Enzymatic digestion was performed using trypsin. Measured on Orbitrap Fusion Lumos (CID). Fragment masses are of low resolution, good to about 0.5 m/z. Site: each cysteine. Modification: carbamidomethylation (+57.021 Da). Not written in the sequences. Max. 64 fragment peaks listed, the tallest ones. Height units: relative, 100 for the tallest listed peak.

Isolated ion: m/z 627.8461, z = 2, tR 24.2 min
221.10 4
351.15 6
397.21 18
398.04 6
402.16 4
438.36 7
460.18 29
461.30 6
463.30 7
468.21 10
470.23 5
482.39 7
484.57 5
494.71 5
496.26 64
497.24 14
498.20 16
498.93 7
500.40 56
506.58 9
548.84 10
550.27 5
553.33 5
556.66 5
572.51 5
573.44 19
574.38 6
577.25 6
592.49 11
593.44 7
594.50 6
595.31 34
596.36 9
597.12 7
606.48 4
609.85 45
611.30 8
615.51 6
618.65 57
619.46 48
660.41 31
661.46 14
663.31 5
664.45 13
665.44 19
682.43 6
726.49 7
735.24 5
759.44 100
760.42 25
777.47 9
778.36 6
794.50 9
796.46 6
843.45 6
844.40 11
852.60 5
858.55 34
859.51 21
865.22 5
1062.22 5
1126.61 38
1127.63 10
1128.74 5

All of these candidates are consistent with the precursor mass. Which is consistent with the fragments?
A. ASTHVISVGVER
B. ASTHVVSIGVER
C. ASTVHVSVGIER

Best fit: B
Matched b and y ions stand at 10 for A, 14 for B and 9 for C.

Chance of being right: 99%
Fragment ions: 397.21 = b4, 398.04 = b4 iso1, 460.18 = y4, 461.30 = y4 iso1, 468.21 = a5, 496.26 = b5, 497.24 = b5 iso1, 498.20 = y9²⁺, 548.84 = y10²⁺, 573.44 = y5, 574.38 = y5 iso1, 577.25 = b6-H2O, 592.49 = y11²⁺, 595.31 = b6, 596.36 = b6 iso1, 618.65 = precursor-H2O²⁺, 660.41 = y6, 661.46 = y6 iso1, 664.45 = b7-H2O, 682.43 = b7, 759.44 = y7, 760.42 = y7 iso1, 777.47 = b8-H2O, 778.36 = b8-H2O iso1, 852.60 = b9, 858.55 = y8, 859.51 = y8 iso1